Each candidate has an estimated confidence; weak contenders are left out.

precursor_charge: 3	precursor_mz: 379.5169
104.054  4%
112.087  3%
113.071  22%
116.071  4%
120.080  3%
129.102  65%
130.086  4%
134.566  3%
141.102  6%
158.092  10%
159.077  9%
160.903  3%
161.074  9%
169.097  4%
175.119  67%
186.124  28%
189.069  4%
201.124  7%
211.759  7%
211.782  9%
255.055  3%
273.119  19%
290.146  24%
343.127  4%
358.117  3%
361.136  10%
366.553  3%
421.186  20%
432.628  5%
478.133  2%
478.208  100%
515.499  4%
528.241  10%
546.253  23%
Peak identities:
y(1)	175.119
y(2)	290.146
y(3)	421.186
y(4)	478.208
b(2)	186.124
b(6)	546.253
y(1)-NH3	158.092
y(2)-NH3	273.119
b(2)-NH3	169.097
b(6)-H2O	528.241
int(TG)	159.077
int(GM-CO)	161.074
int(GM)	189.069
int(TGSD)	361.136
immonium M	104.054
immonium R-NH3	112.087
Best hit: GKTGSDLGMDR - 0.99
Mods: none
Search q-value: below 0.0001
Neutral mass: 1135.529 Da
Residues whose order the peaks leave open: G1-K2, T3-D6

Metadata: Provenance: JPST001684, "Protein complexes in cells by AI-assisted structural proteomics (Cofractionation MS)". Source species: Bacillus subtilis subsp. subtilis str. 168. Sample conditions: strain: 168. Peptides were produced with trypsin as the protease. Tandem mass spectra were obtained on Q Exactive.